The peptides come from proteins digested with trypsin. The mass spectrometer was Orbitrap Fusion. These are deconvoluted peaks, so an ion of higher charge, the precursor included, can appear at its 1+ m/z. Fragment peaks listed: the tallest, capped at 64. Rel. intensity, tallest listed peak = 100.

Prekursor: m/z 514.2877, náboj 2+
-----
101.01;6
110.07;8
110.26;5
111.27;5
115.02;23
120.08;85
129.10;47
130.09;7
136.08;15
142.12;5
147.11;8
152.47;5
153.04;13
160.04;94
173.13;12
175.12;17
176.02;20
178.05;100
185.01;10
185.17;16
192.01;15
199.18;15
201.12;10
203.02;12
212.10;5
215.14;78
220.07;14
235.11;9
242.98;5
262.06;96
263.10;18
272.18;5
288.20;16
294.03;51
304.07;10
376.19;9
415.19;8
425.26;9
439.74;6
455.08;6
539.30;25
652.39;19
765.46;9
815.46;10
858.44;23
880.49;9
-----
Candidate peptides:
1. FDLLNHLR (99%)
Calculated monoisotopic mass: 1026.5611 Da
Precursor error: -0.2 ppm
Intensity explained: 24%
Bonds covered: 7 of 7
Measured neutral mass: 1026.561 Da
Order not fixed by the main ion series: none
Peak assignments: immonium F at 120.08, y4 at 539.30, y5 at 652.39, b2 at 263.10, y1 at 175.12, y2 at 288.20, y7 at 880.49, y3 at 425.26, y6 at 765.46, a2 at 235.11, b3 at 376.19, immonium H at 110.07